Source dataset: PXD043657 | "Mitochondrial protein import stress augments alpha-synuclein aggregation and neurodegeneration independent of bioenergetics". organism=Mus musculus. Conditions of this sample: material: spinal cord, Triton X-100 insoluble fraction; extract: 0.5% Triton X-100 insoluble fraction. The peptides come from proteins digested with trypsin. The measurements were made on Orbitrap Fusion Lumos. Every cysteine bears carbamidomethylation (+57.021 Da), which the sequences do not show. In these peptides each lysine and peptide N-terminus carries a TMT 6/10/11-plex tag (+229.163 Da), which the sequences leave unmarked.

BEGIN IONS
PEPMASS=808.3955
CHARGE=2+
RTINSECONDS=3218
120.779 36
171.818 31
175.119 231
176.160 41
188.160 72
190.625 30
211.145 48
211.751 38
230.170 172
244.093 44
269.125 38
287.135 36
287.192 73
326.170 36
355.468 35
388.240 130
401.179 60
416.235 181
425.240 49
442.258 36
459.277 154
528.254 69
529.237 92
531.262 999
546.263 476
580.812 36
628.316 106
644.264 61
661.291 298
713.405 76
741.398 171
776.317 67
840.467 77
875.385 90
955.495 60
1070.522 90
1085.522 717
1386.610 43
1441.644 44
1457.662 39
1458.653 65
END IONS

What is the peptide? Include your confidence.
GEDPLVDDQNER
Confidence in the match: 0.99
Next best: none in contention

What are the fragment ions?
175.119 (y1) | 211.145 (int PL) | 230.170 (whole tag) | 244.093 (int DQ) | 287.135 (y2-NH3) | 287.192 (b1) | 326.170 (int DPL) | 388.240 (a2) | 401.179 (y3-NH3) | 416.235 (b2) | 425.240 (int DPLV) | 528.254 (y4-H2O) | 529.237 (y4-NH3) | 531.262 (b3) | 546.263 (y4) | 628.316 (b4) | 644.264 (y5-NH3) | 661.291 (y5) | 713.405 (a5) | 741.398 (b5) | 776.317 (y6) | 840.467 (b6) | 875.385 (y7) | 955.495 (b7) | 1070.522 (b8) | 1085.522 (y9)

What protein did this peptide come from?
SLIT-ROBO Rho GTPase-activating protein 3 (Srgap3, Q812A2), residues 560 to 571.